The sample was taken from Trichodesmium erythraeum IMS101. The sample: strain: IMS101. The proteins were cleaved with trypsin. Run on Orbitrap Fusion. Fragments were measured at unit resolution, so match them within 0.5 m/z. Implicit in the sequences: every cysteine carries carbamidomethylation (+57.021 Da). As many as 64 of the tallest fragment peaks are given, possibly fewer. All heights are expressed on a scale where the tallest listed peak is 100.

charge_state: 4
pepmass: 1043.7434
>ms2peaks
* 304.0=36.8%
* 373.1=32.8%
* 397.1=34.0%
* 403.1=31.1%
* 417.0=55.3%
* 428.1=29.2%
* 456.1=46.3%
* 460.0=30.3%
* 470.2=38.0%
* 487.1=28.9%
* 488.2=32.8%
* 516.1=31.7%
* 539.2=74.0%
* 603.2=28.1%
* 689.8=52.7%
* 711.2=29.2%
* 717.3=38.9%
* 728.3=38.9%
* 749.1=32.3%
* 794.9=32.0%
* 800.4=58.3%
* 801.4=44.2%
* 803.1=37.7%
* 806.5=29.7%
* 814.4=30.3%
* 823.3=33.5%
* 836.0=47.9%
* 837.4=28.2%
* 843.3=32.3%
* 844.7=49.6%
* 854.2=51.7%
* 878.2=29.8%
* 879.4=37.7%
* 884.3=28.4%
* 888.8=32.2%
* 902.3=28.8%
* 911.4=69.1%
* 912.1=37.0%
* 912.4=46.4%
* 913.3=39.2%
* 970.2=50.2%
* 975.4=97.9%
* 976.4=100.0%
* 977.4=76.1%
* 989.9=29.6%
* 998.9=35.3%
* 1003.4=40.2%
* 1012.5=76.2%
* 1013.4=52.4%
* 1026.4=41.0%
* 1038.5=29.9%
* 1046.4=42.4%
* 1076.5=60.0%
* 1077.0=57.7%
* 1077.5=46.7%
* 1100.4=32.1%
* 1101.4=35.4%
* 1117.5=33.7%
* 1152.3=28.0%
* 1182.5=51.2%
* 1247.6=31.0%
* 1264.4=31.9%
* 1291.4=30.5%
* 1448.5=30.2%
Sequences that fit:
- DMGIEDPDKVYNAEELASGETVLFAACGITPGTLM[+15.9949]EGVR, 90%
Calculated mass: 4170.9436 Da | Error: +0.2 ppm | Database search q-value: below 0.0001 | Source protein: D-fructose 1,6-bisphosphatase class 2/sedoheptulose 1,7-bisphosphatase (Tery_0948, Q117I5) | Protein positions: 269-307 | Taxon: Trichodesmium erythraeum | Order not shown by the fragments: D1-G3, E5-V10, Y11-A13, E14-S18, G19-V22, L23-I29, G32-M35, E36-R39
Fragment assignments: b3 = 304.0; b4 = 417.0; y4 = 460.0; y8 = 878.2; y9 = 975.4; b18^2 = 989.9; y10 = 1076.5; b10 = 1100.4; b22^2 = 1182.5; b13 = 1448.5